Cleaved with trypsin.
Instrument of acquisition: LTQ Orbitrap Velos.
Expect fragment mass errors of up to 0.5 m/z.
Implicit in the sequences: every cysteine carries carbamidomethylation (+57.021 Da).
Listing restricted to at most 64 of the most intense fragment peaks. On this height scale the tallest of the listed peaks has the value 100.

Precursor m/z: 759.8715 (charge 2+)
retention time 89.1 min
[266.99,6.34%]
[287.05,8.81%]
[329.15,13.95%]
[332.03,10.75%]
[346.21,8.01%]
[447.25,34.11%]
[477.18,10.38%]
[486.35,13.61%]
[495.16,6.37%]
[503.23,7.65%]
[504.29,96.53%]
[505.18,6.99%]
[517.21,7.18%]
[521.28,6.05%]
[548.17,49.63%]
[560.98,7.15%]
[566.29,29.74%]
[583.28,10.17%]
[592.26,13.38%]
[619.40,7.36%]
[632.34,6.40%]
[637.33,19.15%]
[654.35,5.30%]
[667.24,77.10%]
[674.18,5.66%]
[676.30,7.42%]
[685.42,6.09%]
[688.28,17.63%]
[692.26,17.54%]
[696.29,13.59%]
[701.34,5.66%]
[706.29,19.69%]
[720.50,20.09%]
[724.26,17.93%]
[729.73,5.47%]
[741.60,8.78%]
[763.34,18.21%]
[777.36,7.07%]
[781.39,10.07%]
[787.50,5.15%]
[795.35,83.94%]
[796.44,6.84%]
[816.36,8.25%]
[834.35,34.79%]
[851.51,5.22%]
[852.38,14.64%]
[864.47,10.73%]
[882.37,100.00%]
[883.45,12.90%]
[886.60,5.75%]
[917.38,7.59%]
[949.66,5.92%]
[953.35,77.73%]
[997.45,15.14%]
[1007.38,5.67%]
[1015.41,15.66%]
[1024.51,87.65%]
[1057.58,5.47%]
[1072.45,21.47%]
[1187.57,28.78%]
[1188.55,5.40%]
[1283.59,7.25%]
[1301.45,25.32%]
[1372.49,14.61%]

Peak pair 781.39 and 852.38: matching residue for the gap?
Observed 70.99, residue mass 71.04, matched to alanine (A).

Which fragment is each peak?
882.37 -> y9, 504.29 -> y5, 1024.51 -> y11, 795.35 -> y8, 953.35 -> y10, 667.24 -> y6, 548.17 -> b5-18, 834.35 -> b9-18, 447.25 -> y4, 566.29 -> b5, 1187.57 -> y12, 1072.45 -> b11, 706.29 -> b7-18, 637.33 -> b6, 763.34 -> b8-18, 724.26 -> b7, 1015.41 -> b10, 997.45 -> b10-18, 852.38 -> b9, 1372.49 -> b14, 329.15 -> y3-17, 696.29 -> a7, 883.45 -> y9 isotope, 332.03 -> b3, 864.47 -> y9-18, 477.18 -> b4-18, 781.39 -> b8, 346.21 -> y3, 619.40 -> b6-18, 1283.59 -> b13-18, 777.36 -> y8-18, 505.18 -> y5 isotope, 796.44 -> y8 isotope, 495.16 -> b4, 1007.38 -> y11-17, 1188.55 -> y12 isotope

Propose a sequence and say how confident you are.
- SLMYAASGAYGTQAK (confident)

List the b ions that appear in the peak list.
b3, b4, b5, b6, b7, b8, b9, b10, b11 and b14.

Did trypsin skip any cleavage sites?
None present.